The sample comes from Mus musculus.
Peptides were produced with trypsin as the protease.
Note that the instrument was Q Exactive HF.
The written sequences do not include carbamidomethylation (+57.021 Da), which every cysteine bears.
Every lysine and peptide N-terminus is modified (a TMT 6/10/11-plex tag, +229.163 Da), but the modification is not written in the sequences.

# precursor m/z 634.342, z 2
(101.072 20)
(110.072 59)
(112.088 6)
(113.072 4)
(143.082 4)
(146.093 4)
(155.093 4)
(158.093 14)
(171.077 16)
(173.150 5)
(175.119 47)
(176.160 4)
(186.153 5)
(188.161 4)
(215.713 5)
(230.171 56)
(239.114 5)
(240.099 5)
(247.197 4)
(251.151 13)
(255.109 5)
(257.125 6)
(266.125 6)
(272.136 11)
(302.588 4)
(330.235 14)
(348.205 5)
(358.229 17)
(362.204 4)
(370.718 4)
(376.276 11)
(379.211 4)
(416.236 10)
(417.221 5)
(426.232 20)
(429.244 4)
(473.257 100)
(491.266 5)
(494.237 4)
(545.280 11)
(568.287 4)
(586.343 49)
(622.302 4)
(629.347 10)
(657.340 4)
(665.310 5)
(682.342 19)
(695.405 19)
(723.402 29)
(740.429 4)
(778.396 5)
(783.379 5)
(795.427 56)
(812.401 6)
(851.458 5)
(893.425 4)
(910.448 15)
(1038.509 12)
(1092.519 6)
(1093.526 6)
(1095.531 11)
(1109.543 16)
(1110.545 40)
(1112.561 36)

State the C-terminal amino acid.
Residue: arginine (R).

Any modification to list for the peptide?
No, none.

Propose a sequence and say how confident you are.
QDLHQQNR (0.99)

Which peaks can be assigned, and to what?
mz,ion
101.072,imm(Q)
110.072,imm(H)
112.088,imm(R-NH3)
158.093,y1-NH3
175.119,y1
230.171,cleaved tag
251.151,internal LH
257.125,internal QQ
266.125,internal HQ
272.136,y2-NH3
330.235,a1
358.229,b1
362.204,b4 2+
379.211,internal LHQ
417.221,y3
426.232,b5 2+
473.257,b2
494.237,internal DLHQ
545.280,y4
586.343,b3
665.310,y5-NH3
682.342,y5
695.405,a4
723.402,b4
778.396,y6-NH3
795.427,y6
851.458,b5
893.425,y7-NH3
910.448,y7

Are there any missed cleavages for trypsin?
Zero.

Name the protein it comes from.
Epithelial membrane protein 2 (Emp2, O88662), residues 126 to 133 (shared; other genes: 1).

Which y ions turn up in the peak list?
y1, y3, y4, y5, y6 and y7.

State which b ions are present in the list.
b1, b2, b3, b4 and b5.